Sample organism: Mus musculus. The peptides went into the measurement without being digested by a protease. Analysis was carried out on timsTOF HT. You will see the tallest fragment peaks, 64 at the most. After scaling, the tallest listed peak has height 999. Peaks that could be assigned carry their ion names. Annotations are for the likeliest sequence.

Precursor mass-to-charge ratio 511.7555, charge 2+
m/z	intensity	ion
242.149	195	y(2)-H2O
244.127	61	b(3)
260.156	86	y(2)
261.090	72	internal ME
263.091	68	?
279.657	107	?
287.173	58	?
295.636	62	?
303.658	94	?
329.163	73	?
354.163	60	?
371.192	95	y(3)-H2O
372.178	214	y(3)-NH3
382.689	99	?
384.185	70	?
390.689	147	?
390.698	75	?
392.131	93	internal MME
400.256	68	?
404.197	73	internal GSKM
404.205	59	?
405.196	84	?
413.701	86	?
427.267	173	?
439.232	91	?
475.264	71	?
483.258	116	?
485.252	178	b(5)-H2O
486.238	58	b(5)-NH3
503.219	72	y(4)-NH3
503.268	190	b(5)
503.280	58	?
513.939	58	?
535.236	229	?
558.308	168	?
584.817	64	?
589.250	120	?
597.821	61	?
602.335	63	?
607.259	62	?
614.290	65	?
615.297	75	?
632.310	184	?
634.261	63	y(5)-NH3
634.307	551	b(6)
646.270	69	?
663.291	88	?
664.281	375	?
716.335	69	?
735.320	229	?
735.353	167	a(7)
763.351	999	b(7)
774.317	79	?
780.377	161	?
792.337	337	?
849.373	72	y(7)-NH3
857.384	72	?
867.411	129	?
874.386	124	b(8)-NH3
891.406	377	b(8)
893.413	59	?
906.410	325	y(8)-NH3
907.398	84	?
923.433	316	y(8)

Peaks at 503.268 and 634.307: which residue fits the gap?
The spacing of 131.039 matches methionine (M), whose residue mass is 131.040.

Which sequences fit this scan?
{"VGSKMMEQI": 0.99}

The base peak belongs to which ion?
For m/z 763.351, the assignment is b(7): the first 7 residues (VGSKMME), charge 1+.

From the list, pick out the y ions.
y2 and y8.